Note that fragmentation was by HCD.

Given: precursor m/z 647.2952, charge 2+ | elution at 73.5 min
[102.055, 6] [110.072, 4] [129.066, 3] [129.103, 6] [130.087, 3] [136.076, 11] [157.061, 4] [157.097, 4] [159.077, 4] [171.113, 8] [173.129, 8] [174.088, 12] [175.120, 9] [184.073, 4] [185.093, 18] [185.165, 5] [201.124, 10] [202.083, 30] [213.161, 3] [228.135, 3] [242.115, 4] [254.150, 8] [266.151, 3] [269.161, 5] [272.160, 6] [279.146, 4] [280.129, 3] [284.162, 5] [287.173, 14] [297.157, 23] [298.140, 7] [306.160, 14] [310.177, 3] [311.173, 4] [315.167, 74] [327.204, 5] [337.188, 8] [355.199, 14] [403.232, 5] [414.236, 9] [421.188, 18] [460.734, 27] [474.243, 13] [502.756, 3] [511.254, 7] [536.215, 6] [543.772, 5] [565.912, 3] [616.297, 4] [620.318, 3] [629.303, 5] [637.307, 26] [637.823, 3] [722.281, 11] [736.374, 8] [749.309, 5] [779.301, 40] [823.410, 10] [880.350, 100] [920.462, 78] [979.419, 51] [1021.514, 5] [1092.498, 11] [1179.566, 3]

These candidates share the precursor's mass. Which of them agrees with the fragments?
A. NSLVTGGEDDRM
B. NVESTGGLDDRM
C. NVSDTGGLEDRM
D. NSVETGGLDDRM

Option A: NSLVTGGEDDRM.

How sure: confident
Peak annotations: imm E at 102.06 | internal-TG at 159.08 | internal-SL-CO at 173.13 | a2 at 174.09 | b2-H2O at 184.07 | internal-LV-CO at 185.17 | internal-SL at 201.12 | b2 at 202.08 | internal-LV at 213.16 | a3 at 287.17 | b3-H2O at 297.16 | b3-NH3 at 298.14 | y2 at 306.16 | b3 at 315.17 | b4 at 414.24 | y3 at 421.19 | y4 at 536.22 | y6 at 722.28 | y7 at 779.30 | y8 at 880.35 | y9 at 979.42 | y10 at 1092.50